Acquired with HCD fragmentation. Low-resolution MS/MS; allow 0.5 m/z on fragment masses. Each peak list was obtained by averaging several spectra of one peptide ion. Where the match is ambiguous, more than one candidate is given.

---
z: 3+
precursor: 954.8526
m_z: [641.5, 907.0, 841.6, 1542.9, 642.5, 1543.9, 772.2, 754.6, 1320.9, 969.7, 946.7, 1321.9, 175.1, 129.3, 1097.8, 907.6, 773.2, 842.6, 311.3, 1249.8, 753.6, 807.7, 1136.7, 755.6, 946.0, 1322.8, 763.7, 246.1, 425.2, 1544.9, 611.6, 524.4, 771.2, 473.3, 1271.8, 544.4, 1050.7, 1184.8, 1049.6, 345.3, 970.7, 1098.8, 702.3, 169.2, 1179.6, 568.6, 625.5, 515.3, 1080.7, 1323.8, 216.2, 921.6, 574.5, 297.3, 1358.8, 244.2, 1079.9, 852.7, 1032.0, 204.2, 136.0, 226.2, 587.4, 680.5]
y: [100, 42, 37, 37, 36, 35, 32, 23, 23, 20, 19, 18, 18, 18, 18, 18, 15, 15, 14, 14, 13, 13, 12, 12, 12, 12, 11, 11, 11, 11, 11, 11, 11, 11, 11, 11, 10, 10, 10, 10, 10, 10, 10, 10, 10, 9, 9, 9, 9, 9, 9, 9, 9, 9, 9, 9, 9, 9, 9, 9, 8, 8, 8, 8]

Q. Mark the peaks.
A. y1 +R 175.1; y2 +A 246.1; y3 +V 345.3; y4 +Q 473.3; y5 +A 544.4; y6 +P 641.5; y7 +L 754.6; y8 +S 841.6; y9 +Q 969.7; y10 +Q 1097.8; y11 +S 1184.8; y12 +S 1271.8; y13 +S 1358.8; y15 +PS 1542.9; y15^2 772.2; y16^2 +A 807.7; b2 +SK 216.2; b14 1136.7; b15 +L 1249.8; b16 +A 1320.9; y10-NH3 1080.7; b3-H2O 311.3; b7 or b15^2 625.5; y6 iso1 642.5; y7 iso1 755.6; y8 iso1 842.6; y9 iso1 970.7; y10 iso1 1098.8; b16 iso1 1321.9; y15 iso1 1543.9

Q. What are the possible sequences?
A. SKLPAGAGAVGVAGLAPSSSSQQSLPAQVAR - 99%

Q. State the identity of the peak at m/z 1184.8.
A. The peak at m/z 1184.8 belongs to y11, i.e. the last 11 residues (SQQSLPAQVAR), charge 1+.

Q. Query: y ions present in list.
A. y1, y2, y3, y4, y5, y6, y7, y8, y9, y10, y11, y12, y13, y15 and y16.

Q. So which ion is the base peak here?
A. The peak at m/z 641.5 is assigned to y6, which represents the last 6 residues (PAQVAR), charge 1+.

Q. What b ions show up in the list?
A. b2, b14, b15 and b16.